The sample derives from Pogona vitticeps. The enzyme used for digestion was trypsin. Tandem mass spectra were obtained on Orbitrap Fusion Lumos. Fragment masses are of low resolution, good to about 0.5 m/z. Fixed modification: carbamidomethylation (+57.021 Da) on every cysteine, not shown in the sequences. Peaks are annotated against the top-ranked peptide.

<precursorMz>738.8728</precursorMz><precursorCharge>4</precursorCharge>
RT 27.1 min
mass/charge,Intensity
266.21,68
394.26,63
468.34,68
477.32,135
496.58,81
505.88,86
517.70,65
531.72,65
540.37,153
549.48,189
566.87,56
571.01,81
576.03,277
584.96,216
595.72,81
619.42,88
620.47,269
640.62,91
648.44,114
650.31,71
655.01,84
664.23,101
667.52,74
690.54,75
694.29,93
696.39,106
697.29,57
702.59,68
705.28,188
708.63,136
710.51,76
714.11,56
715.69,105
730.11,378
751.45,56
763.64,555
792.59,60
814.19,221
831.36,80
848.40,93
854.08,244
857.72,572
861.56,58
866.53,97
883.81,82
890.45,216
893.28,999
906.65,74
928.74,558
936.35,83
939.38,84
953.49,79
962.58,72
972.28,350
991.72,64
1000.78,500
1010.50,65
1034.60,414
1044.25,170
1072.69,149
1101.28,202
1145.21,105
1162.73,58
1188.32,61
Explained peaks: 1034.60 y9, 517.70 y9(2+), 1162.73 y10, 650.31 y11(2+), 814.19 y14(2+), 857.72 y15(2+), 893.28 y16(2+), 595.72 y16(3+), 928.74 y17(2+), 619.42 y17(3+), 972.28 y18(2+), 1000.78 y19(2+), 667.52 y19(3+), 1044.25 y20(2+), 1072.69 y21(2+), 715.69 y21(3+), 1101.28 y22(2+), 1188.32 y24(2+), 854.08 y26(3+), 939.38 y28(3+), 266.21 b2, 394.26 b3, 866.53 b9, 953.49 b10, 477.32 b10(2+), 1010.50 b11, 505.88 b11(2+), 549.48 b12(2+), 584.96 b13(2+), 620.47 b14(2+), 664.23 b15(2+), 640.62 b20(3+), 655.01 b15-H2O(2+), 705.28 b16-H2O(2+), 648.44 y18(3+) or b6-NH3, 763.64 y23(3+) or y13(2+), 848.40 b9-H2O or y15-H2O(2+), 936.35 b10-NH3 or b28(3+)
Proposed sequence: HKQPSSSGGSGSAASTPEHKPTKPQHAQK - almost certain, 99%
PTMs: none; Formula: C123H198N42O43; Calculated monoisotopic mass: 2951.4598 Da; Mass error: +0.8 ppm; Share of listed intensity explained: 74%; Cleavages seen: 16 of 28; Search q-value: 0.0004; Protein: SRC kinase signaling inhibitor 1 isoform X1 (SRCIN1, A0A6J0SXU0); Protein's organism: Pogona vitticeps; Order taken from the database: P4-S5, T16-E18, P21-K29